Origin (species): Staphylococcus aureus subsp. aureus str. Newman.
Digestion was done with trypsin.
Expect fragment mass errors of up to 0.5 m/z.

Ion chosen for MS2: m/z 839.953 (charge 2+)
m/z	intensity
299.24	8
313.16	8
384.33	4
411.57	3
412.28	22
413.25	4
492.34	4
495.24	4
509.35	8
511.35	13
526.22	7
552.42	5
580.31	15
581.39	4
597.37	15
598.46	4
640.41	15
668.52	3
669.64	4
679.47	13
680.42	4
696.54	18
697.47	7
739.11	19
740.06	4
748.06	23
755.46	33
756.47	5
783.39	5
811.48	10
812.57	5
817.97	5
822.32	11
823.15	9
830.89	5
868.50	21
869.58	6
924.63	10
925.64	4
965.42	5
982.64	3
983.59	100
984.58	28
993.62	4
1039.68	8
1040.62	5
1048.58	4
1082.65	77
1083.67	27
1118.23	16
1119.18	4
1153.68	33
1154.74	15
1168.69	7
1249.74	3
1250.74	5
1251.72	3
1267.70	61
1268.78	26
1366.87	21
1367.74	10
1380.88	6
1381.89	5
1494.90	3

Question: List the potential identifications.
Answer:
  IAQVNAVDLDEVLNR[+10.0083] - 99%

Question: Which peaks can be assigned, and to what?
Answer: 299.24 is y2, 511.35 is y4, 640.41 is y5, 755.46 is y6, 868.50 is y7, 983.59 is y8, 492.34 is y8^2+, 1082.65 is y9, 1153.68 is y10, 1267.70 is y11, 1366.87 is y12, 748.06 is y13^2+, 313.16 is b3, 526.22 is b5, 597.37 is b6, 696.54 is b7, 811.48 is b8, 924.63 is b9, 1039.68 is b10, 1168.69 is b11, 1380.88 is b13, 739.11 is y13-18^2+, 509.35 is b5-17, 580.31 is b6-17, 679.47 is b7-17, 384.33 is a4, 668.52 is a7, 412.28 is y3 or b4, 581.39 is b6-17 13C, 598.46 is b6 13C, 680.42 is b7-17 13C, 697.47 is b7 13C, 756.47 is y6 13C, 812.57 is b8 13C, 869.58 is y7 13C, 925.64 is b9 13C, 984.58 is y8 13C, 1040.62 is b10 13C, 1083.67 is y9 13C, 1154.74 is y10 13C, 1268.78 is y11 13C, 1367.74 is y12 13C, 1381.89 is b13 13C

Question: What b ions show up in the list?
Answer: b3, b5, b6, b7, b8, b9, b10, b11 and b13.